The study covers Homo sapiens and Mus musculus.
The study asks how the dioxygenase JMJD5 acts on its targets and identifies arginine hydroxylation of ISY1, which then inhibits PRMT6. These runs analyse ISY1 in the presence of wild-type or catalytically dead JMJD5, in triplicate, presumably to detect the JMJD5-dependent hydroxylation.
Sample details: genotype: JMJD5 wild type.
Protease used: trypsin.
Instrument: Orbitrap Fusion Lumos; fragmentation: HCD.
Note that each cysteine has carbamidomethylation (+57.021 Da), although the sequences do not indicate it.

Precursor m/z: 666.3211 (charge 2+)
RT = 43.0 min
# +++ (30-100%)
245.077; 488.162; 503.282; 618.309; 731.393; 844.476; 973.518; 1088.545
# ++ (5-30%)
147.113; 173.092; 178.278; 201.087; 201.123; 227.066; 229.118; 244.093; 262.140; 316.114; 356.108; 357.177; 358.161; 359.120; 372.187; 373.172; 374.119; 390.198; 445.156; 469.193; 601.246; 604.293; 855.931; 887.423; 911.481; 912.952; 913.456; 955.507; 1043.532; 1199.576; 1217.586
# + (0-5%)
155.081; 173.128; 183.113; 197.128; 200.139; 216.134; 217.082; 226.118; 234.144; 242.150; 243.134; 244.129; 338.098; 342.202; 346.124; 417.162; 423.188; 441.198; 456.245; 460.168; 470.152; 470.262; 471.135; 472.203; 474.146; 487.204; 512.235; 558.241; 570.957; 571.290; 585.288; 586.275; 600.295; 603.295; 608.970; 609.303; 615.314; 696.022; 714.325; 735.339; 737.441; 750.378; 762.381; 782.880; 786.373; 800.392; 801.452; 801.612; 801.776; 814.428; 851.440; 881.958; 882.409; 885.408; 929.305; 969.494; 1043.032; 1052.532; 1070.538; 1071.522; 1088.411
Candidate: (+43.01)-AEDELLDLQDK - 70%
Neutral mass: 1330.628 Da
Peak labels: 147.11 is y1; 201.12 is internal LD-CO; 217.08 is internal ED-CO; 227.07 is internal ED-H2O; 229.12 is internal LD; 242.15 is internal LQ; 243.13 is internal EL; 244.09 is b2; 244.13 is y2-H2O; 245.08 is internal ED; 262.14 is y2; 342.20 is internal LLD; 356.11 is internal EDE-H2O; 357.18 is internal DLQ; 358.16 is internal DEL; 359.12 is b3; 372.19 is y3-H2O; 373.17 is y3-NH3; 374.12 is internal EDE; 390.20 is y3; 460.17 is a4; 470.15 is b4-H2O; 470.26 is internal LDLQ; 472.20 is internal DLQD; 487.20 is internal EDEL; 488.16 is b4; 503.28 is y4; 600.30 is y5-H2O; 601.25 is b5; 609.30 is y10 2+; 618.31 is y5; 714.33 is b6; 731.39 is y6; 844.48 is y7; 955.51 is y8-H2O; 973.52 is y8; 1070.54 is y9-H2O; 1071.52 is y9-NH3; 1088.55 is y9; 1199.58 is y10-H2O; 1217.59 is y10